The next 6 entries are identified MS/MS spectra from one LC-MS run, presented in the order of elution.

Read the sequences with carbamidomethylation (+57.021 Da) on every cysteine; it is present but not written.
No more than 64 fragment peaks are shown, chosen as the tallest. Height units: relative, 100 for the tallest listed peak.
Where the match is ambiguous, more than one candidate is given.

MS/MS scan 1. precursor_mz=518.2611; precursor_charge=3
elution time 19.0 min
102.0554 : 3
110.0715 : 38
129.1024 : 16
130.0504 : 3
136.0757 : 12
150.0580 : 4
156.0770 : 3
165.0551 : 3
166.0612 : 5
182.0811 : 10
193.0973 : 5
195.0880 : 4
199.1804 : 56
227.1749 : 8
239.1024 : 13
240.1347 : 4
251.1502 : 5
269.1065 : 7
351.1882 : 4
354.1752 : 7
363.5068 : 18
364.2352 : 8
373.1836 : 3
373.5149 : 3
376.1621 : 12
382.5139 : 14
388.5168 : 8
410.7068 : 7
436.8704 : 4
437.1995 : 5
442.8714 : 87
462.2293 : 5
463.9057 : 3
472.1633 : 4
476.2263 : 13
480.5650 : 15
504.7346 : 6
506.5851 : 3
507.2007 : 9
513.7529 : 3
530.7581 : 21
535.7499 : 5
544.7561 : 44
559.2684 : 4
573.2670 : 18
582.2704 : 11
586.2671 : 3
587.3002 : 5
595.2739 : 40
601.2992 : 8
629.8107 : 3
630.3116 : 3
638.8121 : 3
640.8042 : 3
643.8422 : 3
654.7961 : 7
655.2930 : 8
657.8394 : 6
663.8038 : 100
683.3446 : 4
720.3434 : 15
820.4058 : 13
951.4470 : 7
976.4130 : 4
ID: IIHGRPEKDMHGY (0.99)
Share of listed intensity explained: 61%; Bond coverage: 8 of 12; Organism: Homo sapiens; Neutral mass: 1551.761 Da; Stretches of unproven order: G4-R5, P6-D9
Peak labels:
ion	m/z
y1	182.0811
y2	239.1024
y3	376.1621
y4	507.2007
y8	976.4130
y10++	595.2739
y11++	663.8038
y11+++	442.8714
y12++	720.3434
y12+++	480.5650
b2	227.1749
b3	364.2352
b11++	657.8394
y10-H2O++	586.2671
y11-H2O++	654.7961
y11-NH3++	655.2930
a2	199.1804
int HG	195.0880
int IH	251.1502
int MH	269.1065
int HGR	351.1882
imm E	102.0554
imm H	110.0715
imm Y	136.0757

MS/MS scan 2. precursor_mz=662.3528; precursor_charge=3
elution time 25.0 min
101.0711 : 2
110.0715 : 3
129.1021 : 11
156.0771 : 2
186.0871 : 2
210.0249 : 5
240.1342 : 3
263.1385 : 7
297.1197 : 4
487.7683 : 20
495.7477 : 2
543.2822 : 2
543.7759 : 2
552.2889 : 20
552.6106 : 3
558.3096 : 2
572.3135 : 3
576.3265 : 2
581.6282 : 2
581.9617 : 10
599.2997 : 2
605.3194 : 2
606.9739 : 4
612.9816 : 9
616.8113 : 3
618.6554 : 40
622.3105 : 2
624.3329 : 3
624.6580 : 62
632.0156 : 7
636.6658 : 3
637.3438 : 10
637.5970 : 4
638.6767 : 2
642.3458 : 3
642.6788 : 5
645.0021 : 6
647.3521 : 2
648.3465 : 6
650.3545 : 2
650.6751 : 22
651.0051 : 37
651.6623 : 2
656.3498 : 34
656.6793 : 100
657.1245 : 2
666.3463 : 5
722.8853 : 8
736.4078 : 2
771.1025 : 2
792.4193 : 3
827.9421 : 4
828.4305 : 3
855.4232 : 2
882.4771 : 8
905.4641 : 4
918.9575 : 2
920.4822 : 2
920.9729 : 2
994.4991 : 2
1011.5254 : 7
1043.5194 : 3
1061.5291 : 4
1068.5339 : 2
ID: QGQARLVEECNGRRAKL (0.90)
Share of listed intensity explained: 44%; Bond coverage: 6 of 16; Organism: Homo sapiens; Neutral mass: 1984.037 Da; Stretches of unproven order: Q1-G2, Q3-R5, C10-L17
Peak labels:
ion	m/z
y8++	487.7683
y9++	552.2889
y10++	616.8113
y11++	666.3463
y12++	722.8853
b2	186.0871
b8	882.4771
b9	1011.5254
y9-H2O++	543.2822
y9-NH3++	543.7759
y13-NH3++	792.4193
y14-NH3++	827.9421
y16-NH3++	920.4822
b3-NH3	297.1197
b6-NH3	637.3438
b7-NH3	736.4078
b9-NH3	994.4991
b16-NH3++	918.9575
a1	101.0711
prec-H2O+++	656.3498
prec-NH3+++	656.6793

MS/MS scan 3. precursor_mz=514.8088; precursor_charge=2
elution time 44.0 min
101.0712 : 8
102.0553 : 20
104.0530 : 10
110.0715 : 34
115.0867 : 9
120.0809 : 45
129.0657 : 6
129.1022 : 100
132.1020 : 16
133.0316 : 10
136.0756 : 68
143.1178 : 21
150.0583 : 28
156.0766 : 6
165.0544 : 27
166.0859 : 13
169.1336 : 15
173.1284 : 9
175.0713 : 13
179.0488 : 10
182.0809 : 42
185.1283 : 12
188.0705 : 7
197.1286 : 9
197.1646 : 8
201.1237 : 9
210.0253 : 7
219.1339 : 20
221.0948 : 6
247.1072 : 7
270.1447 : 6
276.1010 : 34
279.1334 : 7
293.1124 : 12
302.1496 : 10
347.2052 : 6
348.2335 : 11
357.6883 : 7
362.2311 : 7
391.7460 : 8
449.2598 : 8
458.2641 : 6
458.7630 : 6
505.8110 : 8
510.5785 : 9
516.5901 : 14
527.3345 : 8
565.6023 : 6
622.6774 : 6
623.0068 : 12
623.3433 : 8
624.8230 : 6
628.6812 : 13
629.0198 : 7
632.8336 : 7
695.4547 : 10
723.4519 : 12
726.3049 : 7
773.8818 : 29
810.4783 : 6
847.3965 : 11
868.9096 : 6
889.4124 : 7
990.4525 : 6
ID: ERKLPVSSL (0.90)
Share of listed intensity explained: 14%; Bond coverage: 4 of 8; Organism: Homo sapiens; Neutral mass: 1027.603 Da; Stretches of unproven order: E1-L4, P5-V6
Peak labels:
ion	m/z
y1	132.1020
y2	219.1339
b4	527.3345
b6	723.4519
b6++	362.2311
b7	810.4783
b8++	449.2598
y2-H2O	201.1237
a1	102.0553
a6	695.4547
prec-H2O++	505.8110

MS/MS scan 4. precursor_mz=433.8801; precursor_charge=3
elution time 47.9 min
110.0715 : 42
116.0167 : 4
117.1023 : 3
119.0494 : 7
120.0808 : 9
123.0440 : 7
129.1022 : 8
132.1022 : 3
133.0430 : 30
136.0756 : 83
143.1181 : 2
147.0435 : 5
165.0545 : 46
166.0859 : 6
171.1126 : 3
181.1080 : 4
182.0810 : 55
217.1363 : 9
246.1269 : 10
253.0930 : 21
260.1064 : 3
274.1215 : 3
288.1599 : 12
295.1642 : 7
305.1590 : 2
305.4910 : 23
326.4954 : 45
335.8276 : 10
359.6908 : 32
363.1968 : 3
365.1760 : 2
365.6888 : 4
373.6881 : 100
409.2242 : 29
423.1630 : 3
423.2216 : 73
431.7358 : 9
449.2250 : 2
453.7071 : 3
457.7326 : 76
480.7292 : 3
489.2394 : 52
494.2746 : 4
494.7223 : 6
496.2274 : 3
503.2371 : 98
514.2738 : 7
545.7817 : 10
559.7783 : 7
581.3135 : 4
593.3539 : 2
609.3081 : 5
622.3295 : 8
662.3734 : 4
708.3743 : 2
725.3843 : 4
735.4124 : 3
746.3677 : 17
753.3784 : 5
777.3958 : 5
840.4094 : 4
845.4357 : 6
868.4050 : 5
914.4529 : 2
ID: HDSRIHVCLY (0.99)
Share of listed intensity explained: 54%; Bond coverage: 7 of 9; Neutral mass: 1298.618 Da; Stretches of unproven order: H1-D2, S3-R4
Peak labels:
ion	m/z
y1	182.0810
y2	295.1642
b2	253.0930
b4	496.2274
b5	609.3081
b5++	305.1590
b6	746.3677
b6++	373.6881
b7	845.4357
b7++	423.2216
b8++	503.2371
b9++	559.7783
b6-NH3++	365.1760
b8-NH3++	494.7223
a5	581.3135
int CL-CO	246.1269
int VC	260.1064
int CL	274.1215
imm H	110.0715
imm C(cam)	133.0430
imm Y	136.0756

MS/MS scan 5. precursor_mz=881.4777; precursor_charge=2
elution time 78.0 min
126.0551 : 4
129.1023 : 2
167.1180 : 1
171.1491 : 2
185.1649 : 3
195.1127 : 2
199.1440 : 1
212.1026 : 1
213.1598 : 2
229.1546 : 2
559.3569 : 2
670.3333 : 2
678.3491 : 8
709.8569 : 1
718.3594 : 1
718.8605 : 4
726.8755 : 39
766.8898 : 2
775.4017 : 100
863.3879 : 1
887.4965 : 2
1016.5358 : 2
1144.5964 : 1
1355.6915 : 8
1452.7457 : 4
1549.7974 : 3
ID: LVPPPNQEAQEAVTRL (0.90)
Share of listed intensity explained: 91%; Bond coverage: 7 of 15; Organism: Homo sapiens; Neutral mass: 1760.941 Da; Stretches of unproven order: L1-V2, P5-N6, A9-E11, A12-L16
Peak labels:
ion	m/z
y5	559.3569
y8	887.4965
y9	1016.5358
y10	1144.5964
y12	1355.6915
y12++	678.3491
y13	1452.7457
y13++	726.8755
y14	1549.7974
y14++	775.4017
b2	213.1598
y13-NH3++	718.3594
y14-NH3++	766.8898
a2	185.1649
int PP-CO	167.1180
int PP	195.1127
int PN	212.1026

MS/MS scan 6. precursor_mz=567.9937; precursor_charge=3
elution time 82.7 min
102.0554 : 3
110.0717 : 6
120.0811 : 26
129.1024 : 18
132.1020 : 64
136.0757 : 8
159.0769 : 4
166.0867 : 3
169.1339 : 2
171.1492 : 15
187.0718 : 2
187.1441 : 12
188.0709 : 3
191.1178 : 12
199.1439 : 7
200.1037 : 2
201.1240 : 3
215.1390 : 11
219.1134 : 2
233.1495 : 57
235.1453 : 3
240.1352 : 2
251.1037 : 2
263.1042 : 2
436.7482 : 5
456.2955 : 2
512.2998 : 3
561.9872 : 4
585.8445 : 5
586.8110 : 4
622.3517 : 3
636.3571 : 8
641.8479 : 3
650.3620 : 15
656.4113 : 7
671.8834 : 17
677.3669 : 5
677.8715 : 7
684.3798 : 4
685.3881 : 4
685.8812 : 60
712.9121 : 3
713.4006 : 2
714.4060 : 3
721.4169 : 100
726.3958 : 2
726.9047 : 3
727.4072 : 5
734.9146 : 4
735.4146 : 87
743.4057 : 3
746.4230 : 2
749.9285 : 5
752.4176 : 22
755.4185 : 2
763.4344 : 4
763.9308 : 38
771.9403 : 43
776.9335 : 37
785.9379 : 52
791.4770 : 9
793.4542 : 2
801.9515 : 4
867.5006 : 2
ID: VVTRLSPNFREAVTL (0.99)
Share of listed intensity explained: 59%; Bond coverage: 10 of 14; Organism: Homo sapiens; Neutral mass: 1700.959 Da; Stretches of unproven order: T3-R4, L5-S6, P7-N8, F9-R10
Peak labels:
ion	m/z
y1	132.1020
y2	233.1495
y13++	752.4176
y14++	801.9515
b2	199.1439
b4	456.2955
b6	656.4113
b8	867.5006
b10++	585.8445
b11++	650.3620
b12++	685.8812
b13++	735.4146
b14++	785.9379
y2-H2O	215.1390
y13-H2O++	743.4057
b11-NH3++	641.8479
b12-NH3++	677.3669
b13-NH3++	726.9047
b14-H2O++	776.9335
a2	171.1492
prec-H2O+++	561.9872
int VT	201.1240
imm E	102.0554
imm F	120.0811
b12-NH3++ M+1	677.8715
b13-NH3++ M+1	727.4072

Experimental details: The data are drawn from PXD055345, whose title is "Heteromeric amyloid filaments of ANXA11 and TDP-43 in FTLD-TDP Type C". The sample derives from Homo sapiens. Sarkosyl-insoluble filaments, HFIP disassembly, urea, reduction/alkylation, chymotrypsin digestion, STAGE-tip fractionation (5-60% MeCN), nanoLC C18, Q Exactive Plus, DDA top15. The sample: material: prefrontal cortex, sarkosyl-insoluble filament extract; clinical group: FTLD-TDP type C; extract: sarkosyl-insoluble, chymotrypsin digest; fraction: 3. Protein cleavage by chymotrypsin. Acquisition details: instrument Q Exactive Plus, fragmentation HCD.